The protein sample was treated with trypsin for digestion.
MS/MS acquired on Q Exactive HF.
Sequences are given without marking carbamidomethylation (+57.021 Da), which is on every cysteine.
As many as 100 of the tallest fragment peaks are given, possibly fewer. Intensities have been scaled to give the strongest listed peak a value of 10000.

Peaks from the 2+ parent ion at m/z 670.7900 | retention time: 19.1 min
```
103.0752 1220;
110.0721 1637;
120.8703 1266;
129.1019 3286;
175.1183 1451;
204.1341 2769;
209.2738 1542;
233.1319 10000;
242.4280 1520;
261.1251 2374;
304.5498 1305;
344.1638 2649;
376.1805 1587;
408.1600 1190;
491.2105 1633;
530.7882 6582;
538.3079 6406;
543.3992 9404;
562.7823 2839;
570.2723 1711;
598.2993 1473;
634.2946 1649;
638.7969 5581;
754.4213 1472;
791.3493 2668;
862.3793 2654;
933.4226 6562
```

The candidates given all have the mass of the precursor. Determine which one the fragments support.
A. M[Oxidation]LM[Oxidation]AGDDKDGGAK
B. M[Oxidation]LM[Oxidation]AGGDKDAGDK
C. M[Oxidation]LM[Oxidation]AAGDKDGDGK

C: M[Oxidation]LM[Oxidation]AAGDKDGDGK. The number of matched b and y ions is 4 for A, 4 for B and 8 for C.

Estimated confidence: 90%
Identified fragments: 233.13: a2; 933.42: y10; 638.80: parent-CH4SO++; 129.10: y1-H2O; 204.13: y2; 791.35: y8; 862.38: y9; 344.16: b3-CH4SO; 261.13: b2; 491.21: y5; 376.18: y4; 408.16: b3